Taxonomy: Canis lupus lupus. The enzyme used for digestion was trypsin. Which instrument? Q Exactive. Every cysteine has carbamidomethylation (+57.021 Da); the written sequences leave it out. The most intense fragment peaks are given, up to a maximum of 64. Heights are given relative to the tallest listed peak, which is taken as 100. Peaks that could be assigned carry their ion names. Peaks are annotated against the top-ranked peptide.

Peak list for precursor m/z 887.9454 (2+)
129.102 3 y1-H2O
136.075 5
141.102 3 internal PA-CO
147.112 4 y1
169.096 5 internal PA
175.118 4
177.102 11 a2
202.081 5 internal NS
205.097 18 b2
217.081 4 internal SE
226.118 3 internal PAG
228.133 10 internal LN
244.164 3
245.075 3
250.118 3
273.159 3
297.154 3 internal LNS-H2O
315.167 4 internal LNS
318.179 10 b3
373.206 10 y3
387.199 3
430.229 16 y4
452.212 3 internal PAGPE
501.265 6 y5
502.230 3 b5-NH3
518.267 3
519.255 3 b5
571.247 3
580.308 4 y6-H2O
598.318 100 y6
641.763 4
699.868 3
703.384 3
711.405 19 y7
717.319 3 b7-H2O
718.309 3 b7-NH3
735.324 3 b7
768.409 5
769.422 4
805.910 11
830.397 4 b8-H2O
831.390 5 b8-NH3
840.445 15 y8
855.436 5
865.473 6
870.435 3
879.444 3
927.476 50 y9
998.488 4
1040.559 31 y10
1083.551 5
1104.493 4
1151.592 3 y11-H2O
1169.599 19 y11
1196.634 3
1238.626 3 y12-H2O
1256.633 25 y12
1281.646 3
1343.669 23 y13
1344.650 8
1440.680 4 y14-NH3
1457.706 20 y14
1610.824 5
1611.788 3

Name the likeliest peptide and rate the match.
GFLNSSELSELPAGPEK
Probability: 99%

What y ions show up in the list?
y1, y3, y4, y5, y6, y7, y8, y9, y10, y11, y12, y13 and y14.

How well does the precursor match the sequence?
Theoretical m/z 887.9465; mass error -1.3 ppm.

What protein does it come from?
Elongation factor Ts, mitochondrial (TSFM, A0A8C0MDT7), residues 255 to 271.

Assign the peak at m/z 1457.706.
It is y14 at m/z 1457.706: the last 14 residues (NSSELSELPAGPEK), charge 1+.